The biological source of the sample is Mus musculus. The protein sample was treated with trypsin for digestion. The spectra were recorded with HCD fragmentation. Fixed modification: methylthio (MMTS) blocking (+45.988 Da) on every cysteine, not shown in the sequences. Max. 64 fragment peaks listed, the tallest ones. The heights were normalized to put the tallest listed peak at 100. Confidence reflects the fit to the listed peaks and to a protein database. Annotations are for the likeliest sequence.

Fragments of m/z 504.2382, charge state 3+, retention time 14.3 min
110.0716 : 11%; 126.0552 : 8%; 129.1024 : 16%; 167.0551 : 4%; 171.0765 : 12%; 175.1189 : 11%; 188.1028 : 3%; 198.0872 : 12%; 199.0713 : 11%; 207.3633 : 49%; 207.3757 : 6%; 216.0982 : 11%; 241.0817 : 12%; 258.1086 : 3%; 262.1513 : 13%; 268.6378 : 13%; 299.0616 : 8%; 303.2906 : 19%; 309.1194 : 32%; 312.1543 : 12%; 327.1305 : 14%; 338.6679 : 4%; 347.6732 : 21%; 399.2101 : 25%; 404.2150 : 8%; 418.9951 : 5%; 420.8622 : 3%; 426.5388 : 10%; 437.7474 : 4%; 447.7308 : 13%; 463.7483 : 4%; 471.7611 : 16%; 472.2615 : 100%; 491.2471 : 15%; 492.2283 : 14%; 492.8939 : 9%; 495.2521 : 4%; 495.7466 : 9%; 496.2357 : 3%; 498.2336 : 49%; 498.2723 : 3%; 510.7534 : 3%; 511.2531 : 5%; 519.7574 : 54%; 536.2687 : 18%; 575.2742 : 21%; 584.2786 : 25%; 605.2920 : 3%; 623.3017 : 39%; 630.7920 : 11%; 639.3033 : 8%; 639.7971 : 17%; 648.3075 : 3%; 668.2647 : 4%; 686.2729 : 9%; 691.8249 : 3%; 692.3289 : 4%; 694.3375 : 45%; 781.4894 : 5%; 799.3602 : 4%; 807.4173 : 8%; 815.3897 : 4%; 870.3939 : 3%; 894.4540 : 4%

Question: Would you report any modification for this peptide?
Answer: No modifications to list.

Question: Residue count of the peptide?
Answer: Length: 14 residues.

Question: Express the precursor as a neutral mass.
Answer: (m/z − 1.00728) × 3 = 1509.693 Da.

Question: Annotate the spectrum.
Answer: 519.76 is y10 2+; 498.23 is parent-H2O 3+; 694.34 is y6; 623.30 is y5; 584.28 is y11 2+; 399.21 is y3; 347.67 is y6 2+; 575.27 is y11-H2O 2+; 536.27 is y4; 639.80 is y12-NH3 2+; 491.25 is y9 2+; 327.13 is b3-NH3; 268.64 is y4 2+; 447.73 is y8 2+; 262.15 is y2; 312.15 is y5 2+; 198.09 is b2-H2O; 110.07 is immonium H; 216.10 is b2; 199.07 is b2-NH3; 175.12 is y1; 686.27 is b7-H2O; 639.30 is y12-H2O 2+; 807.42 is y7; 404.22 is y7 2+; 692.33 is y13 2+ isotope; 799.36 is b8-H2O; 338.67 is y6-H2O 2+; 894.45 is y8; 258.11 is internal QE; 648.31 is y12 2+; 510.75 is y10-H2O 2+; 691.82 is y13 2+; 188.10 is a2; 605.29 is y5-H2O; 870.39 is b9-H2O

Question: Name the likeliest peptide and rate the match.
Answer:
1. QSQEGSSLASHHSR - 0.99